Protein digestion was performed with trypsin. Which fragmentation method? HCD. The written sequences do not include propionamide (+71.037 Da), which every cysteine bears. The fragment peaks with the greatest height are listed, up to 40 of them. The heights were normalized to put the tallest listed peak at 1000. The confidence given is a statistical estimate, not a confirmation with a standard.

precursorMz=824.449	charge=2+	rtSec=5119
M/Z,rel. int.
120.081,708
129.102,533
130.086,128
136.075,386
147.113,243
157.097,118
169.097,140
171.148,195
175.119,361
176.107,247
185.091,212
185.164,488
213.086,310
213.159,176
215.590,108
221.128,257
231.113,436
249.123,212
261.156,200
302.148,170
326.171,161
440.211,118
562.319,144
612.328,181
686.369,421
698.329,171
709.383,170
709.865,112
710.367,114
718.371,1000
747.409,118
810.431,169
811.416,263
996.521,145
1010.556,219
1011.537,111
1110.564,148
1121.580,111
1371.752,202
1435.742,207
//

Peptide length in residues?
Its length is 15 residues.

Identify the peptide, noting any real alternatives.
VIPDLNGKLTGM[Oxidation]AFR (very high)

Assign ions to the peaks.
m/z 175.119: y1
m/z 698.329: y6
m/z 811.416: y7
m/z 996.521: y9
m/z 1110.564: y10
m/z 612.328: y11^2+
m/z 1435.742: y13
m/z 718.371: y13^2+
m/z 213.159: b2
m/z 709.383: b7
m/z 747.409: y7-64
m/z 686.369: y13-64^2+
m/z 709.865: y13-17^2+
m/z 185.164: a2
m/z 185.091: int. PD-28
m/z 213.086: int. PD
m/z 326.171: int. IPD
m/z 440.211: int. PDLN
m/z 120.081: imm F
m/z 710.367: y13-17^2+ isotope

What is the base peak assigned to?
m/z 718.371 is labelled y13^2+, which refers to the last 13 residues (PDLNGKLTGMAFR), charge 2+.